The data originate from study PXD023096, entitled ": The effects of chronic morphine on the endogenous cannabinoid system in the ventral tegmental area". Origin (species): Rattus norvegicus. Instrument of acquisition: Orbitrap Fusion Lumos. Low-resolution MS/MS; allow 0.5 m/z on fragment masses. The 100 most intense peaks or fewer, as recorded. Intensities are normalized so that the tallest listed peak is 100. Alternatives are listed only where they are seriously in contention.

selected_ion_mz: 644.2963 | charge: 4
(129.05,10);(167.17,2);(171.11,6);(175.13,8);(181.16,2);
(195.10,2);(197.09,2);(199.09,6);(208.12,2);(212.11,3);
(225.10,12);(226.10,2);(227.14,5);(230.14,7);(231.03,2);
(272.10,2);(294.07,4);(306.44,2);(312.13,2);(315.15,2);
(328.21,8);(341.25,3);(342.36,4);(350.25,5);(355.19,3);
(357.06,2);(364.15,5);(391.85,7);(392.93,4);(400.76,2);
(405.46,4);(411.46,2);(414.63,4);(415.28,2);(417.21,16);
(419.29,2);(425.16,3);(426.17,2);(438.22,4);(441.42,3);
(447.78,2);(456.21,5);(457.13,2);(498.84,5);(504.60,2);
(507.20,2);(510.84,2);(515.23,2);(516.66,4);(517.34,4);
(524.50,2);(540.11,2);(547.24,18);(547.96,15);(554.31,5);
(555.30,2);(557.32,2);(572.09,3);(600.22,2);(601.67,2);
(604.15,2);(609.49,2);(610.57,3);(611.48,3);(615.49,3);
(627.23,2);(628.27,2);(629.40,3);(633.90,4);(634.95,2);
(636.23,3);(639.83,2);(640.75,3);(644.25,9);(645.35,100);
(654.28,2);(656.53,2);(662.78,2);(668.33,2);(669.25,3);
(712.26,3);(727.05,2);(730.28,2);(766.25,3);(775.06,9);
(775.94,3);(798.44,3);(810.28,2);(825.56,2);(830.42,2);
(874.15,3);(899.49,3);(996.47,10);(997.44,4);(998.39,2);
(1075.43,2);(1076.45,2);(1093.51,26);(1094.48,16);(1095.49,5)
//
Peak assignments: 175.13 -> y1+ +R | 312.13 -> y2+ +H | 425.16 -> y3+ +L | 554.31 -> y4+ +E | 669.25 -> y5+ +D | 798.44 -> y6+ +E | 899.49 -> y7+ +T | 996.47 -> y8+ +P | 498.84 -> y8++ | 1093.51 -> y9+ +P | 547.24 -> y9++ | 775.06 -> y13++ | 825.56 -> y14++ +T | 874.15 -> y15++ +P | 225.10 -> b2+ +SH | 627.23 -> b11++ | 315.15 -> b6-H3PO4++ | 730.28 -> b7-H3PO4+ | 810.28 -> b7-H2O+ | 639.83 -> precursor-H2O++++ | 555.30 -> y4+ iso1 | 997.44 -> y8+ iso1 | 1094.48 -> y9+ iso1
Best match: SHS(ph)PTHTPTPETKPPTEDELHR
ID confidence: very strong, 98%
PTMs: phosphorylation on S3 | Species: Rattus norvegicus | Precursor neutral mass: 2573.156 Da | Order not fixed by the main ion series: S1-H2, S3-T7, P10-E11, T12-K13